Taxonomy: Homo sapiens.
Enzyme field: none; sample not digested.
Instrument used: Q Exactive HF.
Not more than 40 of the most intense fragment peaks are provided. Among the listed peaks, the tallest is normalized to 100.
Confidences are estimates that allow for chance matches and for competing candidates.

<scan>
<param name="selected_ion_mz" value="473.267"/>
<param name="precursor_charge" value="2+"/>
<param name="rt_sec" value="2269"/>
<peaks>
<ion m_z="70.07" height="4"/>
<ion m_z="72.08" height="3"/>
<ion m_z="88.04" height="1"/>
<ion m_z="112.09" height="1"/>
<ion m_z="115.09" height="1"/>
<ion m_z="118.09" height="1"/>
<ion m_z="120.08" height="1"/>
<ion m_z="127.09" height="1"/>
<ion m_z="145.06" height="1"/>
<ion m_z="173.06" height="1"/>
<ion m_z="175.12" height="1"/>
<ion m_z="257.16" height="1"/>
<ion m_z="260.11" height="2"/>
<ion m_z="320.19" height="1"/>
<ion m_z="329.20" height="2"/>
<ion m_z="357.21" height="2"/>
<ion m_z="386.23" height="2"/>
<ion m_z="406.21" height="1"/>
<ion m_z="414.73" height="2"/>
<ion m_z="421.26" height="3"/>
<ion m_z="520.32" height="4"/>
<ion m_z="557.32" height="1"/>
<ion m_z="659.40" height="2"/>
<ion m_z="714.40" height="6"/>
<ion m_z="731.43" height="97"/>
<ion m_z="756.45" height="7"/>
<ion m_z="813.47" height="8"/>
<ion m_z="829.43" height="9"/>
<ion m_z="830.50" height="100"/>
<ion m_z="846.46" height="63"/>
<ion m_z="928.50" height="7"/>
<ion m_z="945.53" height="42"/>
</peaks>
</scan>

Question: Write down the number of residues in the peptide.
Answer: Peptide length = 8 residues.

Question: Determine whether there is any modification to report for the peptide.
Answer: No, there is none to report.

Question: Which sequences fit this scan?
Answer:
1. DGPRVFRV (99%)

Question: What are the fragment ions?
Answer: 118.09: y1; 421.26: y3; 520.32: y4; 830.50: y7; 173.06: b2; 414.73: b7++; 257.16: y2-NH3; 659.40: y5-NH3; 756.45: y6-NH3; 813.47: y7-NH3; 406.21: b7-NH3++; 88.04: a1; 145.06: a2; 945.53: p; 70.07: P immonium; 72.08: V immonium; 112.09: R-NH3 immonium; 120.08: F immonium